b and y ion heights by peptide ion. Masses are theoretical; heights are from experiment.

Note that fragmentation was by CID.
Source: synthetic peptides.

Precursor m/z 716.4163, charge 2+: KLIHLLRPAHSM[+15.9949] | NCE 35
- Mz 253.085 Int 5.9 [y2]
- Mz 355.270 Int 17.7 [b3]
- Mz 390.144 Int 11.8 [y3]
- Mz 492.329 Int 35.3 [b4]
- Mz 539.285 Int 41.2 [y9^2]
- Mz 558.234 Int 82.4 [y5]
- Mz 590.377 Int 82.4 [b10^2]
- Mz 595.827 Int 47.1 [y10^2]
- Mz 605.413 Int 47.1 [b5]
- Mz 633.893 Int 70.6 [b11^2]
- Mz 652.369 Int 82.4 [y11^2]
- Mz 827.419 Int 82.4 [y7]
- Mz 874.599 Int 100.0 [b7]
- Mz 940.503 Int 58.8 [y8]
- Mz 1042.688 Int 17.7 [b9]
- Mz 1077.562 Int 52.9 [y9]
- Mz 1179.747 Int 11.8 [b10]
- Mz 1190.646 Int 5.9 [y10]

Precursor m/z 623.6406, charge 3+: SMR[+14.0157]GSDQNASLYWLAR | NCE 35
- Mz 246.156 Int 16.0 [y2]
- Mz 267.129 Int 1.0 [b5^2]
- Mz 324.642 Int 1.0 [b6^2]
- Mz 354.695 Int 7.0 [y5^2]
- Mz 359.240 Int 12.0 [y3]
- Mz 388.671 Int 2.0 [b7^2]
- Mz 411.237 Int 3.0 [y6^2]
- Mz 446.218 Int 7.0 [b4]
- Mz 454.753 Int 8.0 [y7^2]
- Mz 481.211 Int 100.0 [b9^2]
- Mz 490.272 Int 2.0 [y8^2]
- Mz 524.727 Int 13.0 [b10^2]
- Mz 533.250 Int 2.0 [b5]
- Mz 545.319 Int 37.0 [y4]
- Mz 547.293 Int 3.0 [y9^2]
- Mz 581.269 Int 33.0 [b11^2]
- Mz 611.322 Int 22.0 [y10^2]
- Mz 648.277 Int 6.0 [b6]
- Mz 662.801 Int 30.0 [b12^2]
- Mz 708.383 Int 67.0 [y5]
- Mz 755.841 Int 16.0 [b13^2]
- Mz 776.336 Int 5.0 [b7]
- Mz 812.383 Int 42.0 [b14^2]
- Mz 821.467 Int 22.0 [y6]
- Mz 847.901 Int 17.0 [b15^2]
- Mz 890.378 Int 3.0 [b8]
- Mz 891.441 Int 2.0 [y15^2]
- Mz 908.499 Int 48.0 [y7]
- Mz 961.416 Int 5.0 [b9]
- Mz 979.536 Int 4.0 [y8]
- Mz 1048.448 Int 2.0 [b10]
- Mz 1161.532 Int 3.0 [b11]

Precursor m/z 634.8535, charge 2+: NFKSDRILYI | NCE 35
- Mz 262.119 Int 6.1 [b2]
- Mz 295.165 Int 18.4 [y2]
- Mz 339.221 Int 14.3 [y5^2]
- Mz 390.214 Int 32.6 [b3]
- Mz 396.734 Int 6.1 [y6^2]
- Mz 408.249 Int 4.1 [y3]
- Mz 431.233 Int 12.2 [b7^2]
- Mz 440.250 Int 4.1 [y7^2]
- Mz 477.246 Int 4.1 [b4]
- Mz 487.775 Int 20.4 [b8^2]
- Mz 504.298 Int 100.0 [y8^2]
- Mz 521.333 Int 18.4 [y4]
- Mz 569.306 Int 93.9 [b9^2]
- Mz 577.832 Int 65.3 [y9^2]
- Mz 592.273 Int 20.4 [b5]
- Mz 677.434 Int 32.6 [y5]
- Mz 748.374 Int 6.1 [b6]
- Mz 792.461 Int 10.2 [y6]
- Mz 861.458 Int 10.2 [b7]
- Mz 879.493 Int 40.8 [y7]
- Mz 974.542 Int 28.6 [b8]
- Mz 1007.588 Int 12.2 [y8]
- Mz 1137.605 Int 4.1 [b9]

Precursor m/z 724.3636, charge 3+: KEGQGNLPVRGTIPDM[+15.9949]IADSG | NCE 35
- Mz 278.098 Int 2.4 [y3]
- Mz 349.135 Int 2.4 [y4]
- Mz 462.219 Int 2.4 [y5]
- Mz 540.301 Int 3.7 [b10^2]
- Mz 609.255 Int 7.3 [y6]
- Mz 619.336 Int 3.7 [b12^2]
- Mz 624.798 Int 2.4 [y12^2]
- Mz 675.878 Int 100.0 [b13^2]
- Mz 781.918 Int 6.1 [b15^2]
- Mz 821.335 Int 47.6 [y8]
- Mz 824.426 Int 1.2 [b8]
- Mz 855.436 Int 26.8 [b16^2]
- Mz 911.978 Int 46.3 [b17^2]
- Mz 934.419 Int 2.4 [y9]
- Mz 947.496 Int 56.1 [b18^2]
- Mz 1005.010 Int 47.6 [b19^2]
- Mz 1021.994 Int 1.2 [y20^2]
- Mz 1048.526 Int 1.2 [b20^2]

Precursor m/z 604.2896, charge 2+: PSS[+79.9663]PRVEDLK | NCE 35
- Mz 260.197 Int 12.0 [y2]
- Mz 352.090 Int 2.0 [b3]
- Mz 375.224 Int 1.0 [y3]
- Mz 512.247 Int 3.0 [y8^2]
- Mz 531.237 Int 2.0 [b9^2]
- Mz 555.763 Int 100.0 [y9^2]
- Mz 833.355 Int 1.0 [b7]
- Mz 856.489 Int 4.0 [y7]
- Mz 948.382 Int 12.0 [b8]
- Mz 1061.466 Int 1.0 [b9]